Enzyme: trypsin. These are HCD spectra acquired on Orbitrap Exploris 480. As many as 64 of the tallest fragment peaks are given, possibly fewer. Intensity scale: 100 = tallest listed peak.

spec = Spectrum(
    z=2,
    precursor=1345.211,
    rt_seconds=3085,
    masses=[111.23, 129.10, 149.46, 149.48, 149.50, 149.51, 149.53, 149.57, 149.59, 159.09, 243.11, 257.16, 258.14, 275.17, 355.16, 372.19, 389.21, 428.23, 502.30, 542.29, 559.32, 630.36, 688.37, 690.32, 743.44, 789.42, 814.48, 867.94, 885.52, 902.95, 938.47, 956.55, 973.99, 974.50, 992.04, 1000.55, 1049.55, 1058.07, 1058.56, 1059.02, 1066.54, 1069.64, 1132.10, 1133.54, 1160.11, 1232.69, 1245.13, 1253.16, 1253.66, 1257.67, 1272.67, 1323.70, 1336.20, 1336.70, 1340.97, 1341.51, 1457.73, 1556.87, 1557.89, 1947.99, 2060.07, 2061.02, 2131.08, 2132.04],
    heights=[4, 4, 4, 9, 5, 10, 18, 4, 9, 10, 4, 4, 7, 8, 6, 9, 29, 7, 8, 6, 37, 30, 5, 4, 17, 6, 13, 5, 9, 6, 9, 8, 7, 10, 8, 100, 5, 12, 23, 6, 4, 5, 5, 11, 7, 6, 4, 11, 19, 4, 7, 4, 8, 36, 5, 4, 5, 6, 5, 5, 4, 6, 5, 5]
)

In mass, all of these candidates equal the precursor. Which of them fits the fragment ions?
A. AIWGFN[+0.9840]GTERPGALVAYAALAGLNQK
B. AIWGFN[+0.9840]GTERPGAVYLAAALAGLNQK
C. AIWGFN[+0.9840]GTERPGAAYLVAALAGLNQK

Answer: B, AIWGFN[+0.9840]GTERPGAVYLAAALAGLNQK. A count of matched b and y ions gives 21 for A, 25 for B and 21 for C.

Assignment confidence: confident
Fragment annotation: y1-18 129.10; Imm-W 159.09; internal-NQ 243.11; y2-18 257.16; y2-17 258.14; y2 275.17; y3-17 372.19; y3 389.21; b4 428.23; y4 502.30; y5-17 542.29; y5 559.32; y6 630.36; b6 690.32; y7 743.44; y8 814.48; y9 885.52; b17(2+) 902.95; b18(2+) 938.47; y10 956.55; b19(2+) 973.99; b19(2+) M+1 974.50; y20-17(2+) 992.04; y20(2+) 1000.55; y21-17(2+) 1049.55; y21(2+) 1058.07; y11 1069.64; b10 1133.54; y23(2+) 1160.11; y12 1232.69; y24(2+) 1253.16; y24(2+) M+1 1253.66; precursor-18(2+) 1336.20; precursor-17(2+) 1336.70; b14 1457.73; y16 1556.87; b20 2060.07; b21 2131.08